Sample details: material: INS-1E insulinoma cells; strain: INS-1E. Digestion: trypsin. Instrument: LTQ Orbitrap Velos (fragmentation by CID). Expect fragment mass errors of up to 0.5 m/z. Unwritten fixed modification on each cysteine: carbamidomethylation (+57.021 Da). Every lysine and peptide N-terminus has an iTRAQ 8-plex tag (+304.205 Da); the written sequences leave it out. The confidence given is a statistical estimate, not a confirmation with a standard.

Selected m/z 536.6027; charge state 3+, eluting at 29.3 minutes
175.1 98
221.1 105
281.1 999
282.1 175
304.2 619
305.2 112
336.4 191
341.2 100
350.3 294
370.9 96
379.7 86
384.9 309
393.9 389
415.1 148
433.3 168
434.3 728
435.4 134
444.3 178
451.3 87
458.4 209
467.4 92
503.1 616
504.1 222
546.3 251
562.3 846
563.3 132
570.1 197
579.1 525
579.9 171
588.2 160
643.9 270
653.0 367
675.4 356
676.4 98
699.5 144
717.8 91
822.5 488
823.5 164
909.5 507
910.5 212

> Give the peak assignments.
175.1: y1
304.2: y2
350.3: b3++
393.9: b4++
433.3: y3
434.3: b1
435.4: b1 M+1
458.4: b5-H2O++
467.4: b5++
546.3: y4
562.3: b2
563.3: b2 M+1
588.2: y9++ or b7++
643.9: b8-H2O++
653.0: b8++
675.4: y5
676.4: y5 M+1
699.5: b3
717.8: b9++
822.5: y6
823.5: y6 M+1
909.5: y7
910.5: y7 M+1

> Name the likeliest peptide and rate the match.
EQHSFELEER - firm

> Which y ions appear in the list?
y1, y2, y3, y4, y5, y6 and y7.